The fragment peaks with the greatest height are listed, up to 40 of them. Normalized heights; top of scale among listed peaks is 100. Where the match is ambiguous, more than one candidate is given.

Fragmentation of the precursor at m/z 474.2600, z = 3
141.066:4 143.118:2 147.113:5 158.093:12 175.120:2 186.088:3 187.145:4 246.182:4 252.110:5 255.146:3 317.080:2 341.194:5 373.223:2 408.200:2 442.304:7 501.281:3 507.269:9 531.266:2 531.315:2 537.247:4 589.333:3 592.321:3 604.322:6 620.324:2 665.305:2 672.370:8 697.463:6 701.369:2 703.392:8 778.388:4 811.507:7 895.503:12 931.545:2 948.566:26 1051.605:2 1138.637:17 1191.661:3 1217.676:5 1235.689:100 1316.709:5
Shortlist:
- NAPSRPPSIQTPR (99%)
Modifications: none
Monoisotopic mass: 1419.7583 Da
Precursor error: -0.1 ppm
Matched intensity: 54%
Backbone bonds with an ion: 7 of 12
Species: Mus musculus
Measured neutral mass: 1419.758 Da
Stretches of unproven order: N1-A2, P6-I9, T11-P12
Peak annotations:
158.093: a2
175.120: y1
186.088: b2
255.146: a3
341.194: PSR internal
373.223: y3
501.281: y4
895.503: y8
1051.605: y9
1138.637: y10
1217.676: y11-H2O
1235.689: y11

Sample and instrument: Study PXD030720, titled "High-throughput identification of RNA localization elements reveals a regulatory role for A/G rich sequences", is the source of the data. The origin of the sample is Mus musculus. Experimental condition: material: RNA pull-down eluate from differentiated neuronal cell lysate; extract: desthiobiotinylated RNA affinity purification. For digestion, trypsin was used. Instrument used: Q Exactive HF. Where isotope peaks gave a fragment's charge, it was converted to its singly charged m/z.